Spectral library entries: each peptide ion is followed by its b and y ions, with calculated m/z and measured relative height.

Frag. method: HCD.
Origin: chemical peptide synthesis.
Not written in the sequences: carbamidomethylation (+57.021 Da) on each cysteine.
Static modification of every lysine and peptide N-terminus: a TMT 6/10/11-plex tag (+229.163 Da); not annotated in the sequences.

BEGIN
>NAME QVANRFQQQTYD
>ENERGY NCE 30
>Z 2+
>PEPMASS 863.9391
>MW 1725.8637
# Product m/z	Intensity	assignment
297.108	15	y(2)
537.306	21	b(7) 2+
601.336	43	b(8) 2+
665.365	100	b(9) 2+
715.889	87	b(10) 2+
797.420	43	b(11) 2+
798.478	12	b(5)
945.547	13	b(6)
1073.605	25	b(7)
1201.664	17	b(8)
1329.723	11	b(9)
END

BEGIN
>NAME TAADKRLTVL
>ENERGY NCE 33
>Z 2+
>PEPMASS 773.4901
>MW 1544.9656
# Product m/z	Intensity	assignment
331.218	10	b(1)
402.255	5	b(2)
473.292	3	b(3)
479.834	100	y(6) 2+
537.348	4	y(7) 2+
551.343	17	b(6) 2+
588.319	64	b(4)
607.885	7	b(7) 2+
608.385	6	y(9) 2+
658.409	15	b(8) 2+
707.943	36	b(9) 2+
958.661	53	y(6)
1144.725	5	y(8)
1215.762	7	y(9)
END

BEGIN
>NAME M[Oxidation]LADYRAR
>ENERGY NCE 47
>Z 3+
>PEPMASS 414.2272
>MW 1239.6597
# Product m/z	Intensity	assignment
175.119	37	y(1)
201.632	7	y(3) 2+
246.156	34	y(2)
283.164	100	y(4) 2+
340.677	1	y(5) 2+
376.196	3	y(6) 2+
377.206	6	b(1)
402.257	1	y(3)
432.738	3	y(7) 2+
490.290	1	b(2)
565.320	1	y(4)
END

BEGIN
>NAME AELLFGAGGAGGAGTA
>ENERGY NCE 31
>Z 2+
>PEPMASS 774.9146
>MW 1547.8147
# Product m/z	Intensity	assignment
191.103	21	y(2)
248.124	11	y(3)
301.207	7	b(1)
319.161	2	y(4)
376.183	6	y(5)
430.250	26	b(2)
433.204	13	y(6)
504.241	5	y(7)
543.334	44	b(3)
561.263	2	y(8)
618.284	7	y(9)
656.418	100	b(4)
746.343	5	y(11)
803.486	80	b(5)
860.508	56	b(6)
893.411	4	y(12)
931.545	69	b(7)
988.567	33	b(8)
1045.588	39	b(9)
1116.625	39	b(10)
1173.646	23	b(11)
1230.668	21	b(12)
1301.705	14	b(13)
1358.727	5	b(14)
END

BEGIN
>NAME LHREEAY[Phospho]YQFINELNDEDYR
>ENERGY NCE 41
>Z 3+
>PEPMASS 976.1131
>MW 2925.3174
# Product m/z	Intensity	assignment
175.119	26	y(1)
318.711	4	b(3) 2+
338.182	100	y(2)
343.254	11	b(1)
383.232	8	b(4) 2+
447.753	17	b(5) 2+
453.209	5	y(3)
480.313	5	b(2)
483.272	18	b(6) 2+
582.252	14	y(4)
604.787	23	b(7) 2+
636.414	3	b(3)
686.318	11	b(8) 2+
697.279	3	y(5)
750.348	23	b(9) 2+
811.322	6	y(6)
823.882	3	b(10) 2+
894.500	5	b(5)
924.406	10	y(7)
965.537	3	b(6)
1053.448	5	y(8)
1167.491	11	y(9)
1280.575	5	y(10)
END

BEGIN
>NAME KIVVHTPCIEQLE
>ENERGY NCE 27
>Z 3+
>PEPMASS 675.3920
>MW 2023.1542
# Product m/z	Intensity	assignment
148.060	27	y(1)
261.145	50	y(2)
389.203	12	y(3)
449.828	8	b(4) 2+
518.358	27	b(5) 2+
568.881	73	b(6) 2+
697.423	35	b(8) 2+
753.965	38	b(9) 2+
818.486	100	b(10) 2+
882.516	81	b(11) 2+
888.413	4	y(7)
898.649	4	b(4)
939.058	8	b(12) 2+
1035.708	4	b(5)
1136.756	8	b(6)
END

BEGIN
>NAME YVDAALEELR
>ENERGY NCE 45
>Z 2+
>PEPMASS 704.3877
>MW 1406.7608
# Product m/z	Intensity	assignment
175.119	100	y(1)
288.203	94	y(2)
393.234	53	b(1)
417.246	26	y(3)
492.302	16	b(2)
546.288	6	y(4)
607.329	74	b(3)
659.372	5	y(5)
678.366	53	b(4)
730.409	7	y(6)
749.403	72	b(5)
801.446	63	y(7)
862.487	20	b(6)
916.473	11	y(8)
991.530	12	b(7)
1015.542	9	y(9)
1120.572	4	b(8)
END

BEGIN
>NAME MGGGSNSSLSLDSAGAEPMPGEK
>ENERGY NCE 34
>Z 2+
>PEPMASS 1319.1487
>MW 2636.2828
# Product m/z	Intensity	assignment
361.211	6	b(1)
376.276	21	y(1)
418.232	6	b(2)
475.254	5	b(3)
659.393	100	y(4)
733.350	13	b(6)
820.382	5	b(7)
887.486	68	y(6)
907.414	13	b(8)
1016.528	10	y(7)
1020.498	13	b(9)
1107.530	15	b(10)
1144.587	15	y(9)
1215.624	6	y(10)
1220.614	6	b(11)
1302.656	27	y(11)
1335.641	35	b(12)
1417.683	6	y(12)
1422.673	6	b(13)
1493.710	8	b(14)
1550.732	5	b(15)
1617.799	5	y(14)
1621.769	6	b(16)
1750.812	10	b(17)
END